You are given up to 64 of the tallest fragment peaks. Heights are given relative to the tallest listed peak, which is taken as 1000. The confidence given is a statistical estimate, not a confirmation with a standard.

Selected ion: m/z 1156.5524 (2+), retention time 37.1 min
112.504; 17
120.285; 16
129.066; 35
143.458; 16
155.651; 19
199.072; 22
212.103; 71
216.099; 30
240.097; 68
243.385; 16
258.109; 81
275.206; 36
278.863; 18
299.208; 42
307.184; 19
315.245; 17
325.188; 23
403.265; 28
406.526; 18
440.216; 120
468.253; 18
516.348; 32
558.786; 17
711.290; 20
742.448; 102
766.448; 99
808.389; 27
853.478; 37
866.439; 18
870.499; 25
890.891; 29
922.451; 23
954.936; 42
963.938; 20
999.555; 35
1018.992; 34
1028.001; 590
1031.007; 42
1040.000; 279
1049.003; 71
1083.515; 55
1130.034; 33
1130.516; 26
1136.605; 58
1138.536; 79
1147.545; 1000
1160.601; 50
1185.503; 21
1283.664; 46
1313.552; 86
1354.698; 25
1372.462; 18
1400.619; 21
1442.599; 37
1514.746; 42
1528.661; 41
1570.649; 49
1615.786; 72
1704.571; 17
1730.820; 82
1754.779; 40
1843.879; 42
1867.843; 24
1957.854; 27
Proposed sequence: (ac)-SQPNLDTC(cam)AFHEQPELQKK [confident]
PTMs: acetylation on the N-terminus and carbamidomethylation on C8 | Theoretical neutral mass: 2311.0903 Da | Precursor mass error: -0.0 ppm | Neutral mass: 2311.090 Da | Residues the ladder does not order: S1-Q2, P3-N4, P14-E15
Assigned peaks:
275.206,y2
403.265,y3
516.348,y4
742.448,y6
870.499,y7
999.555,y8
1136.605,y9
1283.664,y10
1354.698,y11
1514.746,y12
1615.786,y13
808.389,y13(2+)
1730.820,y14
1843.879,y15
922.451,y15(2+)
1028.001,y17(2+)
258.109,b2
1313.552,b11
1442.599,b12
1570.649,b13
1083.515,b18(2+)
853.478,y7-NH3
1018.992,y17-H2O(2+)
240.097,b2-H2O
1147.545,parent-H2O(2+)
212.103,int. PN
325.188,int. PNL
440.216,int. PNLD

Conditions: The sample was prepared from Homo sapiens. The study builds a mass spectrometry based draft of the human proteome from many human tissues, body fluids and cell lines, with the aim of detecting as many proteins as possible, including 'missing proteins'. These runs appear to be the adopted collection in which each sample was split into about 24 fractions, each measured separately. Protein cleavage by trypsin. Fragmented by HCD.